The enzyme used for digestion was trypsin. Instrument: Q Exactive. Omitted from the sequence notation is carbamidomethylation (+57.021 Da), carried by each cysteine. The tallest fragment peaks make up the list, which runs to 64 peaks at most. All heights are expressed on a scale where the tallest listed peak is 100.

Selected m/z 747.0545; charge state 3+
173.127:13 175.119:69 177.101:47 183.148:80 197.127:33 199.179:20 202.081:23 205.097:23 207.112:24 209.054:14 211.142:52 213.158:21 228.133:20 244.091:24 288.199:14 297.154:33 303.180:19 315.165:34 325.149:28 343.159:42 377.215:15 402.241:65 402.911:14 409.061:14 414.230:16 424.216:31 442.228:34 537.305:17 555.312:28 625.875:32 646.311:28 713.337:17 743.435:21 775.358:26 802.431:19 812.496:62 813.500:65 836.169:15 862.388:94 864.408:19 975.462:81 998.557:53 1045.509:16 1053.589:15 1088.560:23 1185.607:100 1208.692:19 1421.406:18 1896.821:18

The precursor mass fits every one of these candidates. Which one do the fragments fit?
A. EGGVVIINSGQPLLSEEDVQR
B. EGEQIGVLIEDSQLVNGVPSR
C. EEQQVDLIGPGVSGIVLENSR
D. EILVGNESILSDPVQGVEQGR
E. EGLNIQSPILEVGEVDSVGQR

The answer is A. Matched b and y ions by option: 13 for A, 2 for B, 2 for C, 1 for D and 3 for E.

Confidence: 0.99
Peak labels:
- y1, 175.119
- internal PL-CO, 183.148
- internal NS, 202.081
- internal PL, 211.142
- internal VI, 213.158
- internal IN, 228.133
- b3, 244.091
- y2, 303.180
- a4, 315.165
- b4-H2O, 325.149
- b4, 343.159
- y3, 402.241
- a5, 414.230
- b5-H2O, 424.216
- b5, 442.228
- b6-H2O, 537.305
- b6, 555.312
- y5, 646.311
- y6, 775.358
- y7, 862.388
- y8, 975.462
- y9, 1088.560
- y10, 1185.607